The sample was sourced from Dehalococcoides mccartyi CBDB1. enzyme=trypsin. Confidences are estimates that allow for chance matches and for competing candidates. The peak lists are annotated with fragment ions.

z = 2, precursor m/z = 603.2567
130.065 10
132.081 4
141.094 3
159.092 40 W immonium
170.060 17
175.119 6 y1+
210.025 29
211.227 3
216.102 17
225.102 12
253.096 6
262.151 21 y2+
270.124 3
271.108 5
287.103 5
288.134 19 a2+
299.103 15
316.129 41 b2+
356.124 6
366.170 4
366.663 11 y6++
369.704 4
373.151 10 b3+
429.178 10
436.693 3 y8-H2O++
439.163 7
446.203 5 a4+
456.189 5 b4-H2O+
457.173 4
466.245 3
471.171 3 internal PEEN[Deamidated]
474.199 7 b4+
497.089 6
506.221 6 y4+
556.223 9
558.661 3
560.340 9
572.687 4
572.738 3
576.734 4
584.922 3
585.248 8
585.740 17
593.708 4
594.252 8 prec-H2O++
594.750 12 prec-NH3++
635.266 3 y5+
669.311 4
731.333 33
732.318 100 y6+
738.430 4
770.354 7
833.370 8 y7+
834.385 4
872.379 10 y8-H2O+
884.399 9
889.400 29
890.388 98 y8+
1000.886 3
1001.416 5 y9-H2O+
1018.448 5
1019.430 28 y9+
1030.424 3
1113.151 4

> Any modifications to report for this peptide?
Yes. Reportable: deamidation on N8.

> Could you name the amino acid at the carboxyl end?
R (arginine).

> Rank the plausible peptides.
WEGTPEEN[Deamidated]SR, probability 98%

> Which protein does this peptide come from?
Reductive dehalogenase (DA01_08075, A0A0V8LXD7), residues 176 to 185; number of other genes with the same peptide: 2.

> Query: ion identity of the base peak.
The signal at m/z 732.318 corresponds to y6+, namely the last 6 residues (PEENSR), charge 1+.

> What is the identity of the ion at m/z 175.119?
You are looking at y1+ at m/z 175.119, which corresponds to the last residue (R), charge 1+.

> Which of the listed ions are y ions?
y1, y2, y4, y5, y6, y7, y8 and y9.